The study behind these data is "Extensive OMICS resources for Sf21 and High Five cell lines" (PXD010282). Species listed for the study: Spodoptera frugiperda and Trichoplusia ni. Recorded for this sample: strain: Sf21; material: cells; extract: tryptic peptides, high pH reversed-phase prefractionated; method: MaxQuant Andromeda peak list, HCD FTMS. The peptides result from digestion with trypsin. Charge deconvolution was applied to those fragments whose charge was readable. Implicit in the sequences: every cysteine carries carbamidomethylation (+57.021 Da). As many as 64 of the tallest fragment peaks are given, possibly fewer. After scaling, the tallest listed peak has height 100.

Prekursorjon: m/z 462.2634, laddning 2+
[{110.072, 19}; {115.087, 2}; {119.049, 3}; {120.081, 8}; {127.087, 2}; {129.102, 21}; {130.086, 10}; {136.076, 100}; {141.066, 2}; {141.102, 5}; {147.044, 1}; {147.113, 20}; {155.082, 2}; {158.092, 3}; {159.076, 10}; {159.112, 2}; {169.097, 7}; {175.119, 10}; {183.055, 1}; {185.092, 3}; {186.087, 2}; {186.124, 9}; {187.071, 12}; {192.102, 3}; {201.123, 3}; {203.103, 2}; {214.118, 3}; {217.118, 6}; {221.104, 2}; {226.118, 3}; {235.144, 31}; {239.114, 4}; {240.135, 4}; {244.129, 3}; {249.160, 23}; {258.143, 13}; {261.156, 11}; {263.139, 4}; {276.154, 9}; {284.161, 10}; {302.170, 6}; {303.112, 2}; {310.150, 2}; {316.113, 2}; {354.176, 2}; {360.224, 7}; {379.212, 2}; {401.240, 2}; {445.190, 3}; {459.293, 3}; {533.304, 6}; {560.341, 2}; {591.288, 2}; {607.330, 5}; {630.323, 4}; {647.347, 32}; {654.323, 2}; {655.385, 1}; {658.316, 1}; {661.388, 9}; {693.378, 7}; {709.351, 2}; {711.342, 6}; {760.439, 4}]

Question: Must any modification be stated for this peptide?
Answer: No reportable modification.

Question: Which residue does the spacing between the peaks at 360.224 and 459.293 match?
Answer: Subtraction gives 99.069, which matches the residue mass of valine (V) (99.068).

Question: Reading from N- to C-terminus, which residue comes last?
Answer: That is lysine (K).

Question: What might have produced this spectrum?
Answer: YVTTVVNK (high)

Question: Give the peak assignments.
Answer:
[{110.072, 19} none; {115.087, 2} none; {119.049, 3} none; {120.081, 8} none; {127.087, 2} none; {129.102, 21} y1-H2O; {130.086, 10} y1-NH3; {136.076, 100} immonium Y; {141.066, 2} none; {141.102, 5} none; {147.044, 1} none; {147.113, 20} y1; {155.082, 2} none; {158.092, 3} none; {159.076, 10} none; {159.112, 2} none; {169.097, 7} none; {175.119, 10} none; {183.055, 1} none; {185.092, 3} none; {186.087, 2} none; {186.124, 9} none; {187.071, 12} none; {192.102, 3} none; {201.123, 3} none; {203.103, 2} none; {214.118, 3} none; {217.118, 6} none; {221.104, 2} none; {226.118, 3} none; {235.144, 31} a2; {239.114, 4} none; {240.135, 4} none; {244.129, 3} y2-NH3; {249.160, 23} none; {258.143, 13} none; {261.156, 11} y2; {263.139, 4} b2; {276.154, 9} none; {284.161, 10} int(VTT-H2O); {302.170, 6} int(VTT); {303.112, 2} none; {310.150, 2} none; {316.113, 2} none; {354.176, 2} none; {360.224, 7} y3; {379.212, 2} none; {401.240, 2} int(VTTV); {445.190, 3} none; {459.293, 3} y4; {533.304, 6} none; {560.341, 2} y5; {591.288, 2} none; {607.330, 5} none; {630.323, 4} none; {647.347, 32} none; {654.323, 2} none; {655.385, 1} none; {658.316, 1} none; {661.388, 9} y6; {693.378, 7} none; {709.351, 2} none; {711.342, 6} none; {760.439, 4} none]

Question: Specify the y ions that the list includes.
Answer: y1, y2, y3, y4, y5 and y6.

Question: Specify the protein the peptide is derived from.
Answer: SFRICE_001170 (SFRICE_001170, A0A2H1WS83, Spodoptera frugiperda), residues 216 to 223; it is shared, with other genes numbering 1.

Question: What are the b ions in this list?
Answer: b2.

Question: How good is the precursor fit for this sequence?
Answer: Using the theoretical m/z of 462.2635, one obtains an error of -0.1 ppm.